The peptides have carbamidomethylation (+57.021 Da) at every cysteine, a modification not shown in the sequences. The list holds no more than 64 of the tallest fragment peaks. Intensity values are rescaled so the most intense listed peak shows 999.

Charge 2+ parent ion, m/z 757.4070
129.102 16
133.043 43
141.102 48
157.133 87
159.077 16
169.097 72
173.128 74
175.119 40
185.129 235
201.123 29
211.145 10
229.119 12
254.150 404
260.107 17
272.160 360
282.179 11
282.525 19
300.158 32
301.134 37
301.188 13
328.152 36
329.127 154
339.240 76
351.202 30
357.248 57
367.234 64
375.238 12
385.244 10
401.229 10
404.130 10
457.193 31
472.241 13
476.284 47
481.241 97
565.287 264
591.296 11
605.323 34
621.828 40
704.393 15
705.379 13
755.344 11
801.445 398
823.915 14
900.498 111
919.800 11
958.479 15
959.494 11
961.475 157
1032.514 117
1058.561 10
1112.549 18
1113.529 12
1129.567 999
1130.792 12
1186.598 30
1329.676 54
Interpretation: LASLPACPVETSLR
Probability: 99%
PTMs: only the fixed ones
Formula: C65H112N18O21S
Calculated monoisotopic mass: 1512.7970 Da
Error: +1.6 ppm
Cleavages seen: 11 of 13
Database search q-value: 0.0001
Measured neutral mass: 1512.799 Da
Marked peaks: y1 175.119, y3 375.238, y4 476.284, y5 605.323, y6 704.393, y7 801.445, y7²⁺ 401.229, y8 961.475, y8²⁺ 481.241, y9 1032.514, y10 1129.567, y10²⁺ 565.287, y11²⁺ 621.828, y12 1329.676, b2 185.129, b3 272.160, b4 385.244, y8-H2O²⁺ 472.241, y10-NH3 1112.549, b3-H2O 254.150, b4-H2O 367.234, a2 157.133, a4 357.248, internal PA-CO 141.102, internal AS 159.077, internal PA 169.097, internal SL-CO 173.128, internal SL 201.123, internal LP 211.145, internal VE 229.119, internal LPA 282.179, internal PAC 329.127, imm(C(cam)) 133.043

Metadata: Digestion protease: trypsin. Instrument for these spectra: Q Exactive.